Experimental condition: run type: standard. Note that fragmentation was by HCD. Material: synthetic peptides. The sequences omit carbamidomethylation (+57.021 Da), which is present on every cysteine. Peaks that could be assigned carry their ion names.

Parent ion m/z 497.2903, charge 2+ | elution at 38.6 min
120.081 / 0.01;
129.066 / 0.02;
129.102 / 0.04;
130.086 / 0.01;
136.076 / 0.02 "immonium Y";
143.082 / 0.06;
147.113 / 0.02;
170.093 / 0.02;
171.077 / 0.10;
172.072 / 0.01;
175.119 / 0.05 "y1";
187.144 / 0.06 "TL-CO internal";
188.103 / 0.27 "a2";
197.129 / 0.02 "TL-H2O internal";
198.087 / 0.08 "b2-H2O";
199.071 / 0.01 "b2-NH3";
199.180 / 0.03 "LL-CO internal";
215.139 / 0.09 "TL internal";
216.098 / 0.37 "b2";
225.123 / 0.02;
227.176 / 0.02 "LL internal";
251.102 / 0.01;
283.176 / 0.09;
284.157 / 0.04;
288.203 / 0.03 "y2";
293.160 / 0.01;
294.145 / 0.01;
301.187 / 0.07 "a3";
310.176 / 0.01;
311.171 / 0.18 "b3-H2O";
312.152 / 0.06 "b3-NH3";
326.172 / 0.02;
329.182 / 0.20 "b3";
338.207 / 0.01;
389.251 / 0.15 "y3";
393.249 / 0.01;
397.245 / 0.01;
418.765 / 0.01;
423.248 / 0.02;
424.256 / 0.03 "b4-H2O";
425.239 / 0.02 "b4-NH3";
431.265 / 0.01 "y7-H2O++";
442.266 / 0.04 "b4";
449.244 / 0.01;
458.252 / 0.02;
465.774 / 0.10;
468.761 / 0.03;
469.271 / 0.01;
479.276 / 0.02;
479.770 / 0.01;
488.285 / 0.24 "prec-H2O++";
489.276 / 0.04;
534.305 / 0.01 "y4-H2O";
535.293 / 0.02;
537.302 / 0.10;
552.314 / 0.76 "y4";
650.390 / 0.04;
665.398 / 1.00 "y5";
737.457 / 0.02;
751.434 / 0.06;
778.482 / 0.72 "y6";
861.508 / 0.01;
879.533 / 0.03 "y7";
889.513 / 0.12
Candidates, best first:
#1 NTLLYTLR, probability 0.99
Chemical formula: C45H76N12O13
Bond coverage: 7 of 7
Measured neutral mass: 992.566 Da